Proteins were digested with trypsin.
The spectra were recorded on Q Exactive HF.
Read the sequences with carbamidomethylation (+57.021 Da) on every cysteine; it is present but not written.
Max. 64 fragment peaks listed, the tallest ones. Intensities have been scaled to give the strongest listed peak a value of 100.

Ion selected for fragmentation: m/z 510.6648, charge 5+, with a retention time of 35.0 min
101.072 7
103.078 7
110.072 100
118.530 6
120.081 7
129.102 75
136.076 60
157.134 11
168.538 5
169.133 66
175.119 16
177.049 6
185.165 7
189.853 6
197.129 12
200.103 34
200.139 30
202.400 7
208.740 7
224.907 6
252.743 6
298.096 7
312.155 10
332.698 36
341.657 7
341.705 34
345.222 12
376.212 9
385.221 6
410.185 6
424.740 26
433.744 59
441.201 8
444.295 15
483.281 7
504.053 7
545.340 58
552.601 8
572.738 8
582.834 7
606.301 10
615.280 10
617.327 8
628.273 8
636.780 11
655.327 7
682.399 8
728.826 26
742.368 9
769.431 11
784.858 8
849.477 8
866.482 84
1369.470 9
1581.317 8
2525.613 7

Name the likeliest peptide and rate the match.
KPVDEYKDCHLAQVPSHTVVAR - firm, 99%

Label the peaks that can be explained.
* 101.072 = imm Q
* 110.072 = imm H
* 136.076 = imm Y
* 169.133 = internal PV-CO
* 175.119 = y1
* 197.129 = internal PV
* 200.103 = internal AQ
* 298.096 = internal CH
* 312.155 = internal PVD
* 332.698 = y6-H2O++
* 341.705 = y6++
* 345.222 = y3
* 376.212 = y7-H2O++
* 385.221 = y7++
* 424.740 = y8-H2O++
* 433.744 = y8++
* 441.201 = internal PVDE
* 444.295 = y4
* 483.281 = y9++
* 545.340 = y5
* 582.834 = y11++
* 628.273 = b10-NH3++
* 636.780 = b10++
* 682.399 = y6
* 742.368 = y19+++
* 769.431 = y7
* 866.482 = y8

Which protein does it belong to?
Serotransferrin (TF, P02787), residues 252 to 273.

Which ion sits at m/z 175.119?
At m/z 175.119 the ion is y1, which denotes the last residue (R), charge 1+.

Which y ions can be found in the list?
y1, y3, y4, y5, y6, y7, y8, y9, y11 and y19.

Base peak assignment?
Peak m/z 110.072 -> imm H: the immonium ion of histidine.